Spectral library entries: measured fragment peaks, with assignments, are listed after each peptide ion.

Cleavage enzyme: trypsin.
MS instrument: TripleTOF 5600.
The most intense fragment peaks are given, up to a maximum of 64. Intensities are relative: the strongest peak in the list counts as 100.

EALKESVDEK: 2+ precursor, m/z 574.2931
1147.583	100 [parent+]
1129.579	42
1147.523	27
258.143	24 [y_2-H2O+]
276.154	22 [y_2+]
129.101	19 [y_1-H2O+]
706.324	14 [y_6+]
1130.552	12
834.425	10 [y_7+]
1129.515	10
86.098	9 [imm L/I]
872.426	8 [b_8+]
84.082	8 [imm K-NH3]
240.138	7
201.084	7 [b_2+]
659.356	7
577.275	7 [y_5+]
854.432	6 [b_8-H2O+]
834.398	5
688.328	5 [y_6-H2O+]
553.302	5 [b_5-H2O+]
276.133	5
147.114	5 [y_1+]
240.126	5
872.391	5
706.370	4
947.504	4 [y_8+]
559.287	4 [y_5-H2O+]
373.137	4
70.065	4
391.186	4 [y_3+]
706.292	4
659.398	4
706.348	4
268.126	4
854.381	4
339.172	3
726.323	3
218.145	3
947.532	3
285.153	3
834.380	3
72.082	3 [imm V]
861.436	3
910.419	3
947.513	3
872.456	3
1018.561	3 [y_9+]
187.110	3
270.095	3
173.092	3 [a_2+]
688.297	3
242.192	3
706.272	3
912.410	3
244.097	3
577.249	3
660.380	3
726.338	3
983.442	3 [b_9-H2O+]
442.261	2 [b_4+]
739.409	2 [b_7-H2O+]
130.079	2
147.104	2
Est. probability: 99%